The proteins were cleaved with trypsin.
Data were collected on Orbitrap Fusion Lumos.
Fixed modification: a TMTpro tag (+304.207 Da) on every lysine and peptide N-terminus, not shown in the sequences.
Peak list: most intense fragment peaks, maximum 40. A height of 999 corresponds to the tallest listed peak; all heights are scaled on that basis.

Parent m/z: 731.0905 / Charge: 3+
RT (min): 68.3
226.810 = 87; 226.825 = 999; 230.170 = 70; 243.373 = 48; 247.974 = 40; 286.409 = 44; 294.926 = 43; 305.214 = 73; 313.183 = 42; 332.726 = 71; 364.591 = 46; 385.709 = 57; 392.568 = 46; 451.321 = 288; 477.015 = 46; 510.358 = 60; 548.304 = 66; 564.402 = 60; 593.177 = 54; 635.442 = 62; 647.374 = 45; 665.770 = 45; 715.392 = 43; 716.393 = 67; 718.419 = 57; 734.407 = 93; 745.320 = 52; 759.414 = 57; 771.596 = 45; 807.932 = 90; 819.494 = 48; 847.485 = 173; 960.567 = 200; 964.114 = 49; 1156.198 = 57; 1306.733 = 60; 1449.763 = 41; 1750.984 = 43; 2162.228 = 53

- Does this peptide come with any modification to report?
  None to report.

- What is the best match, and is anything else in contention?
  QDVSLLPENQQALK [near certain, 99%]

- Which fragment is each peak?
  305.214 intact tag | 451.321 y_1 | 548.304 b_2 | 564.402 y_2 | 635.442 y_3 | 647.374 b_3 | 716.393 b_4-H2O | 734.407 b_4 | 819.494 a_5 | 847.485 b_5 | 960.567 b_6